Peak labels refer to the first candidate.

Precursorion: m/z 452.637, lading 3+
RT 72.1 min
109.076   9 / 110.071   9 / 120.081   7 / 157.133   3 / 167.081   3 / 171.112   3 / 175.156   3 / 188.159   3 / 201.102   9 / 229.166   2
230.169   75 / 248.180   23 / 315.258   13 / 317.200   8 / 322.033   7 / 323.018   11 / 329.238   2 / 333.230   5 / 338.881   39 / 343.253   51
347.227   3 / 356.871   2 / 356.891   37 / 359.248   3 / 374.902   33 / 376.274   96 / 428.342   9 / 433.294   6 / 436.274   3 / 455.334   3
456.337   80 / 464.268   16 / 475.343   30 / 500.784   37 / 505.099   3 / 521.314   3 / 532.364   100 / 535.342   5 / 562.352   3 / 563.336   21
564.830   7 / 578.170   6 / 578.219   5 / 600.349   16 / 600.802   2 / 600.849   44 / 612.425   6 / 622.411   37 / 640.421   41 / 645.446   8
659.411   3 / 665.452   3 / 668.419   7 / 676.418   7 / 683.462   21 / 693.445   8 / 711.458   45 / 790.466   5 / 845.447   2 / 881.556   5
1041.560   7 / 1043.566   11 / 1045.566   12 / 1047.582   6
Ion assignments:
int LG: 171.112
whole tag: 230.169
a1: 315.258
b1: 343.253
y1-NH3: 359.248
y1: 376.274
a2: 428.342
b2: 456.337
y2: 475.343
y3: 532.364
a4: 612.425
b4-H2O: 622.411
b4: 640.421
y4: 645.446
a5: 683.462
b5-H2O: 693.445
b5: 711.458
b7: 881.556
Assignment: [TMT6plex]-LLPSALGVK[TMT6plex]
Assignment confidence: high
PTMs: a TMT 6/10/11-plex tag on the N-terminus and a TMT 6/10/11-plex tag on K9 | Chemical formula: C58[13C]8H116N12[15N]2O15 | Calculated mass: 1354.8954 Da | Share of listed intensity explained: 58% | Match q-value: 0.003 | From protein: Chromodomain helicase DNA binding protein 3 (Chd3, B1AR17) | Organism: Mus musculus | Precursor neutral mass: 1354.889 Da | Residues the ladder does not order: P3-S4

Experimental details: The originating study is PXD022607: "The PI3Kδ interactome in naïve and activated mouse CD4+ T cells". Sample source (organism): Mus musculus. Experimental condition: material: CD4+ T cell blasts; extract: streptavidin affinity purification; mixed: p110δ-AviTag vs control pull-down, unstimulated vs TCR-stimulated. The digesting enzyme was trypsin. Acquired on Q Exactive Plus with HCD.